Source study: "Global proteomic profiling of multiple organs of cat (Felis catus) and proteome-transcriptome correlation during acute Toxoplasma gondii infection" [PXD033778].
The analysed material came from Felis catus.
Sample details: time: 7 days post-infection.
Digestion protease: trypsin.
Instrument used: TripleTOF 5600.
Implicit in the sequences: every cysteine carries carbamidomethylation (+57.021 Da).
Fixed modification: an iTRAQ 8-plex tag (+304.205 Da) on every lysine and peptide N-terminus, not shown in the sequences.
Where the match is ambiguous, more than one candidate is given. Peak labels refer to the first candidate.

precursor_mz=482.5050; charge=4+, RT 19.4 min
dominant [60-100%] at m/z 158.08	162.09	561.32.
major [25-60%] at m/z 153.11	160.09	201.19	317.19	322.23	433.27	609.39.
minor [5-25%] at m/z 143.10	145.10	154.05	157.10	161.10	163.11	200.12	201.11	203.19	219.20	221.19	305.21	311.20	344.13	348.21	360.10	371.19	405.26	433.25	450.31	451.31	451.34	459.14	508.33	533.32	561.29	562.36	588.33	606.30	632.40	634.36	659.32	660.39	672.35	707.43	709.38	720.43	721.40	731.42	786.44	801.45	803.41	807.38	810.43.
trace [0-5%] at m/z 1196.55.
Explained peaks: 451.31 is y1 +K, 508.33 is y2 +G, 609.39 is y3 +T, 1196.55 is y8, 433.27 is b1 +Q, 561.32 is b2 +Q, 660.39 is b3 +V, 731.42 is b4 +A, 720.43 is y4-H2O, 721.40 is y4-NH3, 533.32 is a2, 632.40 is a3
Peptide: QQVAPMDDETGK (prob. 0.99)
Modified residues: only the fixed ones | Chemical formula: C67[13C]14H135N21[15N]2O28S | Calculated mass: 1925.9978 Da | Share of listed intensity explained: 24% | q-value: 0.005 | Protein match: Spectrin alpha, non-erythrocytic 1 (SPTAN1, A0ABI8AFI9) | Species: Felis catus | Observed mass: 1925.991 Da